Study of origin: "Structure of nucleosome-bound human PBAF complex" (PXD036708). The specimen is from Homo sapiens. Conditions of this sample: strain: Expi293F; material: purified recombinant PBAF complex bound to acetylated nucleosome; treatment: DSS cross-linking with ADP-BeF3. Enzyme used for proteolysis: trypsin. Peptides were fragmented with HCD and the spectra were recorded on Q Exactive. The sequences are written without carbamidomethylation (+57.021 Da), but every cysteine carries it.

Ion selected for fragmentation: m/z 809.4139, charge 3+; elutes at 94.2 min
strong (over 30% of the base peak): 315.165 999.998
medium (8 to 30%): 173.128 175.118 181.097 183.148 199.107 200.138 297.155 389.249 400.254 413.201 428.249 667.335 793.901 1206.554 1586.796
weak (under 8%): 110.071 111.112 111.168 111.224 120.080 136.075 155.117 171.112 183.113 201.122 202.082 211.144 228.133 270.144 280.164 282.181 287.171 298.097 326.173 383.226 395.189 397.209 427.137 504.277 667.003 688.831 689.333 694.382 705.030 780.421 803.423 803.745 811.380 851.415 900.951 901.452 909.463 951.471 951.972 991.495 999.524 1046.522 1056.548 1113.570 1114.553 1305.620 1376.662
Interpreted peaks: 175.118 is y1+, 389.249 is y3+, 504.277 is y4+, 667.335 is y5+, 780.421 is y6+, 909.463 is y7+, 1046.522 is y8+, 1206.554 is y9+, 1305.620 is y10+, 1376.662 is y11+, 688.831 is y11++, 1586.796 is y13+, 793.901 is y13++, 851.415 is y14++, 900.951 is y15++, 951.471 is y16++, 999.998 is y17++, 1056.548 is y18++, 1113.570 is y19++, 201.122 is b2+, 315.165 is b3+, 428.249 is b4+, 183.113 is b2-H2O+, 297.155 is b3-H2O+, 173.128 is a2+, 287.171 is a3+, 400.254 is a4+, 803.745 is prec-NH3+++, 171.112 is int AV, 181.097 is int PT-H2O, 183.148 is int LP-CO, 199.107 is int PT, 200.138 is int NL-CO, 202.082 is int SN, 211.144 is int LP, 228.133 is int NL, 282.181 is int PIA, 298.097 is int CH, 326.173 is int DPI, 397.209 is int DPIA, 413.201 is int PTVD, 427.137 is int CHE, 110.071 is H immonium, 136.075 is Y immonium, 689.333 is y11++ isotope, 901.452 is y15++ isotope, 951.972 is y16++ isotope
ID: LSNLPTVDPIAVCHELYN[+0.9840]TIR
Probability correct: 99%
Other possibilities: none
Mods: deamidation on N18
Cleavages seen: 17 of 20
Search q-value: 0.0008
Protein match: Protein polybromo-1 (PBRM1, Q86U86)
Position in protein: 38-58
Order taken from the database: L1-S2, P9-I10, T19-I20